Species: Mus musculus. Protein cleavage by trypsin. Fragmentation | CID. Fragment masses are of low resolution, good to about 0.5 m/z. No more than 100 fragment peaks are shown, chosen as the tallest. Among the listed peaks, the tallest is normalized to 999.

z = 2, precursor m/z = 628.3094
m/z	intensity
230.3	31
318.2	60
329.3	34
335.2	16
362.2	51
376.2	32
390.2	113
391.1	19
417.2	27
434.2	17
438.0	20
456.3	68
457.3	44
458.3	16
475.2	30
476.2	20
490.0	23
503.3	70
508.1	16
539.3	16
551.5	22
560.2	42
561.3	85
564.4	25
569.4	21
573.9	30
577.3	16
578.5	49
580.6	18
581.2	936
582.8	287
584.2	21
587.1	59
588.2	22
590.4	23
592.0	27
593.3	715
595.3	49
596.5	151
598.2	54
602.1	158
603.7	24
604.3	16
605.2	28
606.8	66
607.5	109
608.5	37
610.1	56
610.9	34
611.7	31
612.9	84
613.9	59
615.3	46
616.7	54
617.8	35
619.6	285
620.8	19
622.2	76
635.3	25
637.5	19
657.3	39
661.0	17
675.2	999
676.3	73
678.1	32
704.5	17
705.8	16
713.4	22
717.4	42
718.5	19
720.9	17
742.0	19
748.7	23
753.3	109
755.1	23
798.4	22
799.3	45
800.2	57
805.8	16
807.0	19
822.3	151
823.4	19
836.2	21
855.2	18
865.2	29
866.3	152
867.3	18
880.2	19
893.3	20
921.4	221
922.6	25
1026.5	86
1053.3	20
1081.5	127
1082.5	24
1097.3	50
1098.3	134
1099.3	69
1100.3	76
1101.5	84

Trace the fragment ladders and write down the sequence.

The precursor at m/z 628.3094, charge 2+, has a neutral mass of 1254.604 Da.

y fragments, read from the C-terminus, starting with one water and one proton (19.018):
y? 434.2: +415.2 = a stretch that the mass alone does not identify
y? 581.2: +147.0 = F
y? 753.3: +172.1 = possibly A + T, or D + G (order not shown)
y? 866.3: +113.0 = L/I
Step from the final y ion to the whole peptide (MH+): 389.3 = C(+57.02) with the terminal +229.16

The b ions, taken from the N-terminus, build up from a proton (1.007):
b1 390.2: +389.2 = C(+57.02) with the terminal +229.16
b2 503.3: +113.1 = L/I
b3 560.2: +56.9 = G
b4 675.2: +115.0 = D
b5 822.3: +147.1 = F
b6 921.4: +99.1 = V
b7 1081.5: +160.1 = C(+57.02)
Step from the last b ion to MH+ less water: 156.1 = R

It matches [TMT6plex]-C[Carbamidomethyl]LGDFVC[Carbamidomethyl]R, which is 1254.605 Da by calculation. Caveat: nothing in these steps tells L from I.

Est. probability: 99%
Fragment assignments: a1 = 362.2, b1 = 390.2, b1 M+1 = 391.1, y3-NH3 = 417.2, y3 = 434.2, a2 = 475.2, b2 = 503.3, b3 = 560.2, y4 = 581.2, precursor-H2O^2+ = 619.6, b4-H2O = 657.3, b4 = 675.2, b4 M+1 = 676.3, y6 = 753.3, b5 = 822.3, b5 M+1 = 823.4, y7 = 866.3, y7 M+1 = 867.3, b6 = 921.4, b6 M+1 = 922.6, b7 = 1081.5, b7 M+1 = 1082.5